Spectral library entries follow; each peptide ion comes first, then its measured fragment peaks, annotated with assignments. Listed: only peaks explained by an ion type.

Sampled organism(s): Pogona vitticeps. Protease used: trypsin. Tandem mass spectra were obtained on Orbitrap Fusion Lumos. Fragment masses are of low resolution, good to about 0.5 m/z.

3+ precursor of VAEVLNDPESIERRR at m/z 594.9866
171.2 17 b2
175.3 10 y1
300.3 22 b3
522.2 100 y8++
579.4 16 y9++
636.7 56 y10++
693.1 81 y11++
742.7 58 y12++
807.2 70 y13++
842.7 47 y14++
Estimated confidence: 99%

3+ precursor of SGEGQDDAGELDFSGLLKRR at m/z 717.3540
274.1 7 b3
489.1 14 y8++
546.6 4 y9++
574.2 3 b6
603.1 12 y10++
671.2 2 b7-H2O
696.1 40 y12++
711.7 15 precursor-H2O+++
731.7 43 y13++
789.2 44 y14++
837.7 9 y15-H2O++ or b17-H2O++
846.7 93 y15++ or b17++
910.7 22 y16++ or b18++
939.2 100 y17++
976.6 5 y8
1003.7 9 y18++
1032.2 3 y19++
Estimated confidence: 99%

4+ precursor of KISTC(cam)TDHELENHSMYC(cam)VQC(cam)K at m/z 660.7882
307.3 13 y2
536.8 15 b9++
551.9 26 b14+++
612.5 15 y14+++
694.4 23 y5
715.2 22 b12++
800.8 100 y19+++
806.5 14 b7
838.3 45 y20+++
849.6 22 y13++
857.4 33 y6
917.9 12 y14++
975.7 9 y15++
988.5 34 y7
1075.5 35 y8
1103.6 10 b18++
Estimated confidence: 99%

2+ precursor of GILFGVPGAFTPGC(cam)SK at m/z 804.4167
284.3 5 b3
488.3 6 b5
511.3 5 y10++
548.3 24 y5
559.3 12 a6
587.4 11 b6
649.4 7 y6
776.0 5 y15++
924.6 5 y9
1003.6 8 y10-H2O
1021.5 100 y10
1177.6 16 y12
1324.7 7 y13
Estimated confidence: 99%

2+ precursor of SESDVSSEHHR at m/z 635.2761
175.2 10 y1
189.1 14 a2
217.1 24 b2
312.3 14 y2
401.2 9 b4-H2O
419.2 20 b4
426.2 11 y7++
449.3 14 y3
483.9 9 y8++
490.3 8 a5
500.2 9 b5-H2O
527.4 60 y9++
578.4 34 y4
591.9 14 y10++
626.5 44 precursor-H2O++
665.3 27 y5
752.4 100 y6
851.4 32 y7
852.6 10 y7 M+1
958.4 8 b9
966.5 26 y8
1053.5 65 y9
1095.5 10 b10
Estimated confidence: 99%